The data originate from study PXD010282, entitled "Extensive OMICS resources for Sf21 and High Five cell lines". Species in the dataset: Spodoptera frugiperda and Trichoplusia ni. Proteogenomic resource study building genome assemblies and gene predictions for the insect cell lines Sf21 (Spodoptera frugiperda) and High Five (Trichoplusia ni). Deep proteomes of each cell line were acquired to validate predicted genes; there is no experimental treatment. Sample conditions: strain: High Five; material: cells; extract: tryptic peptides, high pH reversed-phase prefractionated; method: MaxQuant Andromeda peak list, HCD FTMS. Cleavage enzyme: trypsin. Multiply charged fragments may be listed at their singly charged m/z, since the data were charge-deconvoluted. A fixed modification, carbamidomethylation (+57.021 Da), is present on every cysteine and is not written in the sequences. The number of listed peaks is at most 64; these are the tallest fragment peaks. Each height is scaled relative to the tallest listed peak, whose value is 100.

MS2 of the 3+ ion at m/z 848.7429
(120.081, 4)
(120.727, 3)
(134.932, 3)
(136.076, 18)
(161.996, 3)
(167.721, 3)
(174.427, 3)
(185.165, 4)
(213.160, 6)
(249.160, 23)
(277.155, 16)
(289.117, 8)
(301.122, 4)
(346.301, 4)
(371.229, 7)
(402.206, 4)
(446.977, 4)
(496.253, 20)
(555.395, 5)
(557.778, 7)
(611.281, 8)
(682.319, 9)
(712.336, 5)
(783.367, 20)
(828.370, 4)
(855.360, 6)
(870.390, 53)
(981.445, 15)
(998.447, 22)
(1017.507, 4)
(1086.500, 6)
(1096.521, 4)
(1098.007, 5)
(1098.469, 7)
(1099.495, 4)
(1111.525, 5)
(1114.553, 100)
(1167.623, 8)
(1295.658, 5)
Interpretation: YLAPQHIGYFENLQSTADSSFR (prob. 90%)
PTMs: none
Calculated monoisotopic mass: 2543.2081 Da
Mass error: -0.5 ppm
Intensity explained: 49%
Bond coverage: 8 of 21
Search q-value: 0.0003
Protein match: Coiled-coil domain-containing protein 97 (LOC113497170, A0A7E5VVS6)
Location: 74-95
Precursor neutral mass: 2543.207 Da
Matched peaks: 870.39 [y8], 249.16 [a2], 998.45 [y9], 496.25 [y4], 783.37 [y7], 136.08 [imm. Y], 277.16 [b2], 981.45 [y9-NH3], 682.32 [y6], 611.28 [y5], 1111.53 [y10], 120.08 [imm. F]